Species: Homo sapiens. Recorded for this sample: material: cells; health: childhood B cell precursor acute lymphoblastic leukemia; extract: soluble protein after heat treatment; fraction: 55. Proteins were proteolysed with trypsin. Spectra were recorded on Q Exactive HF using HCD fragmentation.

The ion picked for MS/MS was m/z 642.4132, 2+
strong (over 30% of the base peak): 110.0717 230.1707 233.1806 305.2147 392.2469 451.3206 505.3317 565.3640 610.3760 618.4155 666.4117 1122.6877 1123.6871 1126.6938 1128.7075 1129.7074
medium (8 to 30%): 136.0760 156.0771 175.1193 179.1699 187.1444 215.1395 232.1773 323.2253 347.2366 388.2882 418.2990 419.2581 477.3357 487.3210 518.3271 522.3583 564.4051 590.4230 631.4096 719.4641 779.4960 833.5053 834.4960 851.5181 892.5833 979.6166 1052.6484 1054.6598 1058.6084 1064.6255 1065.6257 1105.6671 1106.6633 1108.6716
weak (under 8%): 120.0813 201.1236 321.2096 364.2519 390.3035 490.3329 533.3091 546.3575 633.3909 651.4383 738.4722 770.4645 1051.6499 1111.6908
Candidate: [+304.2071]-ISIGSAK[+304.2071]
Assignment confidence: 0.80
Alternatives: [+304.2071]-TVLSGAK[+304.2071] - 0.05
Another sequence also explains some of the peaks.
Fragment assignments for the first candidate:
mz,ion
451.3206,y1
522.3583,y2
666.4117,y4
779.4960,y5
418.2990,b1
505.3317,b2
618.4155,b3
833.5053,b6
487.3210,b2-18
390.3035,a1
477.3357,a2
590.4230,a3
305.2147,tag ion